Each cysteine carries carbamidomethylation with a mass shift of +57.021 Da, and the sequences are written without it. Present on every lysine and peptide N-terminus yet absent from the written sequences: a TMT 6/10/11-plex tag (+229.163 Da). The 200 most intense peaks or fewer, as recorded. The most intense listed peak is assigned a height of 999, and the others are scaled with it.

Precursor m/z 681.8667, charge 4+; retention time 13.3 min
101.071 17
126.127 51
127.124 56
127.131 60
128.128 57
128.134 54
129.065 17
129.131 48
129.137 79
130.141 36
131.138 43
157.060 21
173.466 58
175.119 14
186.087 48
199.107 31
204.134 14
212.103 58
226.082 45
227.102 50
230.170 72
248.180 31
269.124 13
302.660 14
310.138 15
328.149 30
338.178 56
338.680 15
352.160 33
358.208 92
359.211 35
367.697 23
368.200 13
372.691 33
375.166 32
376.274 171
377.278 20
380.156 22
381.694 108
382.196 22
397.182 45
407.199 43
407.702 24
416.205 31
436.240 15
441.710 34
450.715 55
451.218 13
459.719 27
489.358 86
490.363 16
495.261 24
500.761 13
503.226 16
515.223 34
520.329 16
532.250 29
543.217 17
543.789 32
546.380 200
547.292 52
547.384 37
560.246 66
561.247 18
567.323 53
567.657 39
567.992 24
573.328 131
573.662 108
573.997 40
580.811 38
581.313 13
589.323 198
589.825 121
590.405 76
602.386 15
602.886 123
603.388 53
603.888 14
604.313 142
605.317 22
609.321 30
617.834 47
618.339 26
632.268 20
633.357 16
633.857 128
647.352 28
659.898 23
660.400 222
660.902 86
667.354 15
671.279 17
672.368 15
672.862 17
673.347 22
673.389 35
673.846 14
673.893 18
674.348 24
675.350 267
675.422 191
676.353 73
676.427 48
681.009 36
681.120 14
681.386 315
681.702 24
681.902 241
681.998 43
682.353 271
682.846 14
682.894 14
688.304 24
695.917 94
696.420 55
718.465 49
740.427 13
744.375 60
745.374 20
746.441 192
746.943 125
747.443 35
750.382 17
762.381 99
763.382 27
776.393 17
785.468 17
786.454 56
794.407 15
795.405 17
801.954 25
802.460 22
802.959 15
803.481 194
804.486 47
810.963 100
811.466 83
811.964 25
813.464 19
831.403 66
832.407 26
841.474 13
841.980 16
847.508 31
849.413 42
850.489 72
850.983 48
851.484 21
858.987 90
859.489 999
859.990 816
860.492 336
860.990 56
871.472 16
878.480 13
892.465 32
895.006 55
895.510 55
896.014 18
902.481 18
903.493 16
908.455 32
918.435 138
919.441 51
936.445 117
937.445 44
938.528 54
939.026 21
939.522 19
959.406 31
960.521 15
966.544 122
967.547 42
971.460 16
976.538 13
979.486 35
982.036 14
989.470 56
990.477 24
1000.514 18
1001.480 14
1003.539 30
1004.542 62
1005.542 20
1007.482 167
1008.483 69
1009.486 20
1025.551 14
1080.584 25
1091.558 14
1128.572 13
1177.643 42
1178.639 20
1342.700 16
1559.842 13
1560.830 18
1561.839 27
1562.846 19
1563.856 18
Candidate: STEGASSSAPETADKEQTLK, almost certain
Calculated mass: 2723.4434 Da | Mass error: -2.1 ppm | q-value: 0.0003 | From protein: Uncharacterized protein (CTHT_0007400, G0RYP3) | Position in protein: 1106-1125 | Measured neutral mass: 2723.438 Da
Annotated peaks: imm. Q at 101.071; reporter ion at 126.127; reporter ion at 127.124; reporter ion at 127.131; reporter ion at 128.128; reporter ion at 128.134; int. GA at 129.065; reporter ion at 129.131; reporter ion at 129.137; reporter ion at 130.141; reporter ion at 131.138; int. PE-CO at 199.107; int. PE at 227.102; cleaved tag at 230.170; int. PET-H2O at 310.138; int. PET at 328.149; y1 at 376.274; y1 iso1 at 377.278; y2 at 489.358; y2 iso1 at 490.363; b3 at 547.292; y11+++ at 573.328; y11+++ iso1 at 573.662; y11+++ iso2 at 573.997; y3 at 590.405; y6++ at 602.886; y6++ iso1 at 603.388; y6++ iso2 at 603.888; b4 at 604.313; b4 iso1 at 605.317; a5 at 647.352; y7++ at 660.400; y7++ iso1 at 660.902; b5 at 675.350; b5 iso1 at 676.353; y8++ at 695.917; y8++ iso1 at 696.420; y4 at 718.465; b6-H2O at 744.375; b6-H2O iso1 at 745.374; y9++ at 746.441; y9++ iso1 at 746.943; y9++ iso2 at 747.443; b6 at 762.381; b6 iso1 at 763.382; y10-H2O++ at 801.954; y10-H2O++ iso1 at 802.460; y10-H2O++ iso2 at 802.959; y10++ at 810.963; y10++ iso1 at 811.466; y10++ iso2 at 811.964; b7-H2O at 831.403; b7-H2O iso1 at 832.407; y5 at 847.508; b7 at 849.413; y11-H2O++ at 850.489; y11-H2O++ iso1 at 850.983; y11-H2O++ iso2 at 851.484; y11++ at 859.489; y11++ iso1 at 859.990; y11++ iso2 at 860.492; y11++ iso3 at 860.990; int. PETADK at 871.472; y12++ at 895.006; y12++ iso1 at 895.510; y12++ iso2 at 896.014; a8 at 908.455; b8-H2O at 918.435; b8-H2O iso1 at 919.441; b8 at 936.445; b8 iso1 at 937.445; y13++ at 938.528; y13++ iso1 at 939.026; y13++ iso2 at 939.522; a9 at 979.486; y14++ at 982.036; b9-H2O at 989.470; b9-H2O iso1 at 990.477; b9 at 1007.482; b9 iso1 at 1008.483; b9 iso2 at 1009.486; y15++ at 1025.551; y17-H2O++ at 1080.584

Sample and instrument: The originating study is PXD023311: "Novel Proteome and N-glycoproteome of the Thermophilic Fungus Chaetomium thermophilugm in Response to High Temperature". The sample analysed here came from Thermochaetoides thermophila. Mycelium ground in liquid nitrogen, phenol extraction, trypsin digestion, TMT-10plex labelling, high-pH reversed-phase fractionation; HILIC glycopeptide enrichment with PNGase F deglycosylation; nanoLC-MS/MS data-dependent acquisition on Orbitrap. Protein cleavage by trypsin. Which instrument and fragmentation? Q Exactive Plus and HCD.